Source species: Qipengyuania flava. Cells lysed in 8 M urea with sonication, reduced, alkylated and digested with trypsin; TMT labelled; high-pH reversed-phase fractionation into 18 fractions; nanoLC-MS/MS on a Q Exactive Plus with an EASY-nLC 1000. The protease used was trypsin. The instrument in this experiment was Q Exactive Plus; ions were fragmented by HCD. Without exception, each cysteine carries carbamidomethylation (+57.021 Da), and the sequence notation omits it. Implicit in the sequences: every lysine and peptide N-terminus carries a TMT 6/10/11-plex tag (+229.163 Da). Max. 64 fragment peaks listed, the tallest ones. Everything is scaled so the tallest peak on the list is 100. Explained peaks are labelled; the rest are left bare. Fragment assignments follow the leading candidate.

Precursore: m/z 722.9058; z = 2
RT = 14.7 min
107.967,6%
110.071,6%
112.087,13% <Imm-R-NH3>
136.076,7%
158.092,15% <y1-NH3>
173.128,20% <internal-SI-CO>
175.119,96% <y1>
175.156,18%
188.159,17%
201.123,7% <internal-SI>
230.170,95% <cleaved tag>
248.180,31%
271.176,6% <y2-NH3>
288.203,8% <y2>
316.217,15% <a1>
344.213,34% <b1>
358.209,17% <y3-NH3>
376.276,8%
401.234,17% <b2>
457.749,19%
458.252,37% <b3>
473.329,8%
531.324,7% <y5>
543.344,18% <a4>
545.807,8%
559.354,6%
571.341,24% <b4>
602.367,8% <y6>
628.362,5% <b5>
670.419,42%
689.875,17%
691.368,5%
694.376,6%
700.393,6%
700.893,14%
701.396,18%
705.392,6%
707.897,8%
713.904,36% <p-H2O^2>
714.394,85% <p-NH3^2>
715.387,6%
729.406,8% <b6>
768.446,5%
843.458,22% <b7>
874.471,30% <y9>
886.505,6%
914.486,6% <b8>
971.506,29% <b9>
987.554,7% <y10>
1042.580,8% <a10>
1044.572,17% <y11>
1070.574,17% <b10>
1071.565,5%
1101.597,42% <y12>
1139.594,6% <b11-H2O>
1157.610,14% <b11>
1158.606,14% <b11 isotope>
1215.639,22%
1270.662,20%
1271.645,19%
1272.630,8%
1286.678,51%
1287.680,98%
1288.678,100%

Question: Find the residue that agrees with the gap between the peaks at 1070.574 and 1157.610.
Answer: For a gap of 87.036, the match is serine (S), with residue mass 87.032.

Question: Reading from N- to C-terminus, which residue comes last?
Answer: Arginine, symbol R.

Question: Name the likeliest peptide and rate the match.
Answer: NGGIGTNAGVSIR
Chance of being right: 0.99
Close rivals: none close

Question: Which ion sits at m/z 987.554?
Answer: m/z 987.554 is assigned as y10, that is, the last 10 residues (IGTNAGVSIR), charge 1+.

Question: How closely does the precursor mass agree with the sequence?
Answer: The calculated m/z comes out at 722.9071, for an error of -1.8 ppm.

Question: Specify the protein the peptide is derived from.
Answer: TonB-dependent receptor (D0Y83_00290, A0A5P6N7C1), residues 88 to 100.